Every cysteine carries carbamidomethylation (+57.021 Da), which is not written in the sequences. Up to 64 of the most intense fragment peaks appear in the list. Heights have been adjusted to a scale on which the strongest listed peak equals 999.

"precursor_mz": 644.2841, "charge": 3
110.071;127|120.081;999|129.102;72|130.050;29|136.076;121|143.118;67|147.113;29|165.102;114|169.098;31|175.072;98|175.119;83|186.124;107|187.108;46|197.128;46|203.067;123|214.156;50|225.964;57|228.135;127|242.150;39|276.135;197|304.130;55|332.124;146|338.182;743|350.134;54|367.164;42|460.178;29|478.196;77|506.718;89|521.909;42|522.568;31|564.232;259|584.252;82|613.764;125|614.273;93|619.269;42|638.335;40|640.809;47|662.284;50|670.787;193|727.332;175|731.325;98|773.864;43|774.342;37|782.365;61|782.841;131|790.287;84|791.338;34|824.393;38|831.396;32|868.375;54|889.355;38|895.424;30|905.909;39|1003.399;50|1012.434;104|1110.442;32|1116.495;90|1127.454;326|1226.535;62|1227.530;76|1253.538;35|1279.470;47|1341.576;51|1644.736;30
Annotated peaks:
110.071 H immonium
120.081 F immonium
136.076 Y immonium
175.072 a2
175.119 y1
203.067 b2
214.156 int(QL-CO)
228.135 int(LN)
242.150 int(QL)
276.135 int(FQ)
332.124 b3-H2O
338.182 y2
350.134 b3
460.178 b4-H2O
478.196 b4
506.718 y8++
564.232 y9++
584.252 y4
613.764 y10++
662.284 y11-NH3++
670.787 y11++
727.332 y12++
731.325 y5
782.365 y13-H2O++
782.841 y13-NH3++
868.375 y6
1012.434 y8
1110.442 y9-NH3
1127.454 y9
1226.535 y10
1227.530 y10 isotope
Hits:
- DSFQLNVN(deam)GSHFMDYR (0.99)
Modified residues: deamidation on N8
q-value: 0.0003
Neutral mass: 1929.830 Da

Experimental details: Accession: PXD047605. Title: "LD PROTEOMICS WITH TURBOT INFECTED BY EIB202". The material is from Scophthalmus maximus. Turbot were injected intraperitoneally with PBS, live Edwardsiella piscicida EIB202, or inactivated EIB202 to test how immune stimulation changes the liver lipid droplet proteome. Liver lipid droplets were isolated 48 hours after injection and analysed by label-free quantitative proteomics. Recorded for this sample: material: liver lipid droplets; time: 48 hours post-injection; treatment: PBS injection (control). The protease here was trypsin. Fragment spectra were generated by HCD and measured on Q Exactive HF.